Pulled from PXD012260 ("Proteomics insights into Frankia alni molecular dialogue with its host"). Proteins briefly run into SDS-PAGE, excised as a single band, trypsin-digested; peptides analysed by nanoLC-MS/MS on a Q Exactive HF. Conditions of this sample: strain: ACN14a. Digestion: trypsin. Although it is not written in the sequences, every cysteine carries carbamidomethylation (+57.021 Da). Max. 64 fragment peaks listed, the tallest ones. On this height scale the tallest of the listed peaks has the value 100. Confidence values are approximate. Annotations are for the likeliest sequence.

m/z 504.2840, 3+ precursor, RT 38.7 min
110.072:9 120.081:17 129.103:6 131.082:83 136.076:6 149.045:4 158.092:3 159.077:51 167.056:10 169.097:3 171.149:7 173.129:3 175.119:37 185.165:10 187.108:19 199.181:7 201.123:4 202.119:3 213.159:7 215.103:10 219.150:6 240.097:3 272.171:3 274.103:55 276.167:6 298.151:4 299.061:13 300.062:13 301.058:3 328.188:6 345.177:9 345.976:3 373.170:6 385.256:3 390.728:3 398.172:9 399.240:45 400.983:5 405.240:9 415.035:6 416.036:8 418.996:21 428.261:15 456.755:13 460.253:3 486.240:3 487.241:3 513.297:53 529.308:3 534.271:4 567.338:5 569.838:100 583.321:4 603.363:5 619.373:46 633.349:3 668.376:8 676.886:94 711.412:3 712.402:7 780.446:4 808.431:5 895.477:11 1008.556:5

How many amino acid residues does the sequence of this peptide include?
Residues: 14.

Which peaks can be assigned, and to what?
y10^2 (569.838), y12^2 (676.886), a2 (131.082), b3 (274.103), y9^2 (513.297), b2 (159.077), y11^2 (619.373), y7^2 (399.240), y1 (175.119), int DV-CO (187.108), y4 (428.261), y8^2 (456.755), y8-NH3 (895.477), int VL-CO (185.165), int DV (215.103), a4 (345.177), y12-NH3^2 (668.376), y13^2 (712.402), int VL (213.159), int DVL (328.188), b4 (373.170), y9-NH3 (1008.556), y5-NH3 (567.338), y7-NH3 (780.446), y1-NH3 (158.092), y7-NH3^2 (390.728)

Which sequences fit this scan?
SADVLLDNVRPGVR (prob. 99%)

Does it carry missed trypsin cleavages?
None were missed.

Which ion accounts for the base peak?
The peak at m/z 569.838 comes from y10^2, that is, the last 10 residues (LLDNVRPGVR), charge 2+.